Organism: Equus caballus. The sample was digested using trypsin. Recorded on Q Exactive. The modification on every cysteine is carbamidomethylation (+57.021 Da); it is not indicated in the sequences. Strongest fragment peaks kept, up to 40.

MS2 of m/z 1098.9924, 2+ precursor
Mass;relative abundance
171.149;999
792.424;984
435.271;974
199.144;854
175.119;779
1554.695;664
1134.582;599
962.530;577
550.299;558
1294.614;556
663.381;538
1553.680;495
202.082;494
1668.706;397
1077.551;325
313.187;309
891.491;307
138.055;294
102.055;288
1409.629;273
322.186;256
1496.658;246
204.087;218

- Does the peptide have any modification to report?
  Negative.

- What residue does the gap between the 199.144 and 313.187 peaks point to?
  That is a gap of 114.043, so it matches asparagine (N) (residue mass 114.043).

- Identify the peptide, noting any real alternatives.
  VVNSEDGSDCGDAVELDLFR
Match probability: 99%

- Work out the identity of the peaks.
  - 102.055: imm. E
- 171.149: a2
- 175.119: y1
- 199.144: b2
- 202.082: NS internal
- 313.187: b3
- 322.186: y2
- 435.271: y3
- 550.299: y4
- 663.381: y5
- 792.424: y6
- 891.491: y7
- 962.530: y8
- 1077.551: y9
- 1134.582: y10
- 1294.614: y11
- 1409.629: y12
- 1496.658: y13
- 1553.680: y14
- 1554.695: y14 M+1
- 1668.706: y15